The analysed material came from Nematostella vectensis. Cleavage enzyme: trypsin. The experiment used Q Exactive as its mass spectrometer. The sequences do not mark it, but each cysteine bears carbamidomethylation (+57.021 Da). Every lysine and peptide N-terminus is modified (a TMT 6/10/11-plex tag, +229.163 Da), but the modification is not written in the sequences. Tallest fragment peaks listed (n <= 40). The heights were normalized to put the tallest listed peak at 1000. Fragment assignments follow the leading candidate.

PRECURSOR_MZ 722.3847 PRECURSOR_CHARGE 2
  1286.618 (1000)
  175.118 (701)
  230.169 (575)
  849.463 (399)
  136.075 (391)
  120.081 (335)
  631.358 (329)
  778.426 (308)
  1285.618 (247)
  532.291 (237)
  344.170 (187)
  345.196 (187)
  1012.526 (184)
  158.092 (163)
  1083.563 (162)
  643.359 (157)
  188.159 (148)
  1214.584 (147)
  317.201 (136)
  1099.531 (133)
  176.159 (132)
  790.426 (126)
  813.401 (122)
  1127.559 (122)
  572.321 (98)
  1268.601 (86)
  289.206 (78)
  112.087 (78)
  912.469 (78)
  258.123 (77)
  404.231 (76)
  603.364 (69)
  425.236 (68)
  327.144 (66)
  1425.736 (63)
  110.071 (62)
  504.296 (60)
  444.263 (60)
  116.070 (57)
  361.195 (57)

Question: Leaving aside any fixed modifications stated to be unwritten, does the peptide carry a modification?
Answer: Nope.

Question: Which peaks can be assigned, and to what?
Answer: 112.087 is Imm-R-NH3, 120.081 is Imm-F, 136.075 is Imm-Y, 158.092 is y1-NH3, 175.118 is y1, 230.169 is cleaved tag, 258.123 is int AW, 289.206 is a1, 317.201 is b1, 344.170 is y2-NH3, 361.195 is y2, 404.231 is b2, 504.296 is a3, 532.291 is b3, 603.364 is a4, 631.358 is b4, 778.426 is b5, 813.401 is y6, 849.463 is b6, 912.469 is y7, 1012.526 is b7, 1083.563 is b8, 1127.559 is y9

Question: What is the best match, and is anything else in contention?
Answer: SSQVFAYAWR - high, 99%

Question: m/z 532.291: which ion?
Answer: m/z 532.291: b3, the first 3 residues (SSQ), charge 1+.